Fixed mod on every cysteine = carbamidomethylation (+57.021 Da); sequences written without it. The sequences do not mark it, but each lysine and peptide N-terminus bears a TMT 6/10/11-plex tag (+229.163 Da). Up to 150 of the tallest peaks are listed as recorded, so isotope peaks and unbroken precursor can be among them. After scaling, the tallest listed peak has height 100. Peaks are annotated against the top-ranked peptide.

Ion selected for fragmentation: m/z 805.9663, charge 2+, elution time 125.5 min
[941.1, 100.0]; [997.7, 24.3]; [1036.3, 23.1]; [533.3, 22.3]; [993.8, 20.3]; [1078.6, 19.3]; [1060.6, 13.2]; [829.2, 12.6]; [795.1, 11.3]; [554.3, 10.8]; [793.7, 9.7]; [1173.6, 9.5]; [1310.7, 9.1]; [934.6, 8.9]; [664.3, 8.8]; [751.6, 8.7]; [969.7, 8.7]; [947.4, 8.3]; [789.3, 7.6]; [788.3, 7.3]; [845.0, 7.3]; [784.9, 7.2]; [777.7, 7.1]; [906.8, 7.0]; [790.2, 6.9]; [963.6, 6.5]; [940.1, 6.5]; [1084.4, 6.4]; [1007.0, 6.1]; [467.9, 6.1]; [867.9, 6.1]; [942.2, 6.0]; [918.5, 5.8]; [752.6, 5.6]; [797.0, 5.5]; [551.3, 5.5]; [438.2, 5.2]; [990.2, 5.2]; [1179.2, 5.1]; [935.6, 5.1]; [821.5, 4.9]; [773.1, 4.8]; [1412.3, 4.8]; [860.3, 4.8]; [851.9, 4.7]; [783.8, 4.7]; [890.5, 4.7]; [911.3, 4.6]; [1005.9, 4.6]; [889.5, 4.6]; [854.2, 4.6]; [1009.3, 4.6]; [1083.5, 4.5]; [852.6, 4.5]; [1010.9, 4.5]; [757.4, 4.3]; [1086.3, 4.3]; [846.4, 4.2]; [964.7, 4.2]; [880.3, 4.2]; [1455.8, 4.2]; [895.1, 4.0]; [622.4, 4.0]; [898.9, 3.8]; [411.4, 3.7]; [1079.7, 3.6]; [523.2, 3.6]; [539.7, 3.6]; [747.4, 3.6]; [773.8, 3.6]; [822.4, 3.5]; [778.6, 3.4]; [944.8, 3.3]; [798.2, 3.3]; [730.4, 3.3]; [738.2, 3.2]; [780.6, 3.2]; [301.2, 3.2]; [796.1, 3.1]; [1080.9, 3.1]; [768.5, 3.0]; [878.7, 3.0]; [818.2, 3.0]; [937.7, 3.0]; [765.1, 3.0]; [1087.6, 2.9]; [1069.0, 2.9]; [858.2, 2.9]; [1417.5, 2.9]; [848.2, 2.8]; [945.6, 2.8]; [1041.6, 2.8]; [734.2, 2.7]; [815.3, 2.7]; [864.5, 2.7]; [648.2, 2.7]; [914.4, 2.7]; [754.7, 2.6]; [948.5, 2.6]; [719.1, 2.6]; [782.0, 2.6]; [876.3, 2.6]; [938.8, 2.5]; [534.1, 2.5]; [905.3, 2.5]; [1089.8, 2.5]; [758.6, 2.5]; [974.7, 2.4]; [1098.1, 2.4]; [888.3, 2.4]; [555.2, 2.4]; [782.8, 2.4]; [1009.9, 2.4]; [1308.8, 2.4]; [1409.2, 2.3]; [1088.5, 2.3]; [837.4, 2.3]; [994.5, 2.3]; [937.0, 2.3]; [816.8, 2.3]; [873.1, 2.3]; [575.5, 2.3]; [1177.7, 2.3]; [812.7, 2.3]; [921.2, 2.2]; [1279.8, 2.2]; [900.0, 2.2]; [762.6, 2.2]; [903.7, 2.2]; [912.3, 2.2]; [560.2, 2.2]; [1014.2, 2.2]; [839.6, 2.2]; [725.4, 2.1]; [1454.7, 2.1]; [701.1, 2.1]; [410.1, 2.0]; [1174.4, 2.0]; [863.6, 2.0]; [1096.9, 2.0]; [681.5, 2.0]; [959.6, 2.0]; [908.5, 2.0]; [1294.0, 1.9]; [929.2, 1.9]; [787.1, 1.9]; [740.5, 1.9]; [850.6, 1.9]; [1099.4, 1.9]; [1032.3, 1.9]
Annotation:
ion	m/z
y5	648.2
y6	747.4
y8	947.4
y9	1060.6
y10	1173.6
y11	1310.7
b1	301.2
b2	438.2
b3	551.3
b4	664.3
b5	751.6
b6	864.5
b7	963.6
b8	1078.6
b9	1177.7
b10	1308.8
y4 or b3-H2O	533.3
y8 isotope	948.5
b7 isotope	964.7
b8 isotope	1079.7
What it could be:
* AHLLSLVDVMQR - 99%
Modified residues: only the fixed ones
Elemental formula: C68[13C]4H124N19[15N]O19S
Calculated monoisotopic mass: 1609.9177 Da
Precursor mass error: +0.2 ppm
Cleavages seen: 10 of 11
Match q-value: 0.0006
From protein: von Willebrand factor (VWF, P04275)
Protein positions: 1752-1763
Taxon: Homo sapiens
Precursor neutral mass: 1609.918 Da

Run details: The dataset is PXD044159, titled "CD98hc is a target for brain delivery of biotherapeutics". Source species: Homo sapiens. The digestion used trypsin. Fragment spectra were generated by CID and measured on Orbitrap Fusion. MS2 resolution: low (0.5 m/z tolerance).